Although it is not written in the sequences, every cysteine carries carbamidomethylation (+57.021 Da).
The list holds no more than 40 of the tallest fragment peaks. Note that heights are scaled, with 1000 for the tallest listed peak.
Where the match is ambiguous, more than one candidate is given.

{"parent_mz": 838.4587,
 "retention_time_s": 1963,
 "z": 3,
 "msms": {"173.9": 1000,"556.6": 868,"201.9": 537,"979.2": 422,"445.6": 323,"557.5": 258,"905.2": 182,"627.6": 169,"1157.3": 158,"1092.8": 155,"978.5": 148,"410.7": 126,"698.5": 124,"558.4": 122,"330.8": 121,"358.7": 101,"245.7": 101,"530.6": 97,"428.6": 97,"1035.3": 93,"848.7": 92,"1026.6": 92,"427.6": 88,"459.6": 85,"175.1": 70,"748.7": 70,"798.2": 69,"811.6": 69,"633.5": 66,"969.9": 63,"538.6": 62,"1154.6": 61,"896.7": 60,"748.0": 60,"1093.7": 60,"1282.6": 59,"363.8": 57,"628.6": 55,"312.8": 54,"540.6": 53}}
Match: SLEDIFNTVLVQQNTLAAPPSKK (99%)
Formula: C112H185N29O36
Theoretical neutral mass: 2512.3537 Da
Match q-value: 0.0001
Source protein: Protein asunder (Asun, Q9VEX5)
Taxon: Drosophila melanogaster
Neutral mass: 2512.354 Da
Residues whose order the peaks leave open: S1-L2, T8-V9, L10-V11, Q13-T15, P20-K23
Fragment matches:
- y4, 459.6
- y5, 556.6
- y6, 627.6
- y7, 698.5
- y8, 811.6
- y11, 1154.6
- y12, 1282.6
- y12(3+), 428.6
- y14(2+), 748.0
- y17(2+), 905.2
- y18(2+), 978.5
- y19(2+), 1035.3
- y20(2+), 1092.8
- y21(2+), 1157.3
- b4, 445.6
- b7(2+), 410.7
- y5-18, 538.6
- y18-18(2+), 969.9
- b5-18, 540.6
- y5 M+1, 557.5
- y6 M+1, 628.6

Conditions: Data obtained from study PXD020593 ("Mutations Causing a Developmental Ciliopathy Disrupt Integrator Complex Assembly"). The study covers Drosophila melanogaster and Homo sapiens. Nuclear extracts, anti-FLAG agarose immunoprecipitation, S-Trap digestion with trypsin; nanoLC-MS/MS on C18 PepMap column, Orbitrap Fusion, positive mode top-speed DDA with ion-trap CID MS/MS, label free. The sample: strain: S2. Proteolysis: trypsin. Data were collected on Orbitrap Fusion. MS2 resolution: low (0.5 m/z tolerance).